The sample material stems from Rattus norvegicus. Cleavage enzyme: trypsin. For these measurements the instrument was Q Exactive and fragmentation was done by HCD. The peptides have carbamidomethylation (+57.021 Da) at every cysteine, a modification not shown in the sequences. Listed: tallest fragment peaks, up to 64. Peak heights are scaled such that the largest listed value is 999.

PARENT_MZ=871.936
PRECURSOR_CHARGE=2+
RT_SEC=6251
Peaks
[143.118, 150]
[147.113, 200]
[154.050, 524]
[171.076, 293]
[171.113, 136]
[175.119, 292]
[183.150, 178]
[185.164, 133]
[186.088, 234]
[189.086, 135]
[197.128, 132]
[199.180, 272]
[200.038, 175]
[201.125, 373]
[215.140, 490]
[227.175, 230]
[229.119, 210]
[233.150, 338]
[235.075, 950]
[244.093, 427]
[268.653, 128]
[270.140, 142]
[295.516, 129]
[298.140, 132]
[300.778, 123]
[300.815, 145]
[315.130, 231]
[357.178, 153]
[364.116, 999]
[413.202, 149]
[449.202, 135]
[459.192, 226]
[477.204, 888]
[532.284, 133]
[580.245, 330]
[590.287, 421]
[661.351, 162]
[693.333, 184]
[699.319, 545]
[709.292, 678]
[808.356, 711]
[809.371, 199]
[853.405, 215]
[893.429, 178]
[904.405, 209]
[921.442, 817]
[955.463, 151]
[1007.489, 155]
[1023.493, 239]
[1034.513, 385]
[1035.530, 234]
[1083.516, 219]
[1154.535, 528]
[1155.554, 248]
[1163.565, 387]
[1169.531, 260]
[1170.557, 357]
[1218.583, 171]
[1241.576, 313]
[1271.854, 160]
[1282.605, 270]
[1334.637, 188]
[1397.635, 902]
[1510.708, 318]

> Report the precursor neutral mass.
By the relation M = (m/z − 1.00728) × 2, M is 1741.857 Da.

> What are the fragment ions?
364.116	b3
235.075	b2
1397.635	b12
477.204	b4
699.319	b12^2
1154.535	b10
215.140	y2-18
590.287	b5
233.150	y2
1510.708	b13
171.076	b2-64
1282.605	b11
315.130	int. AQD
459.192	b4-18
1083.516	b9
357.178	int. QDI
955.463	b8
413.202	b4-64

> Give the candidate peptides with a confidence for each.
1. SM[Oxidation]ELLVEHQAQDILT: confident, 99%

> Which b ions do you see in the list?
b2, b3, b4, b5, b8, b9, b10, b11, b12 and b13.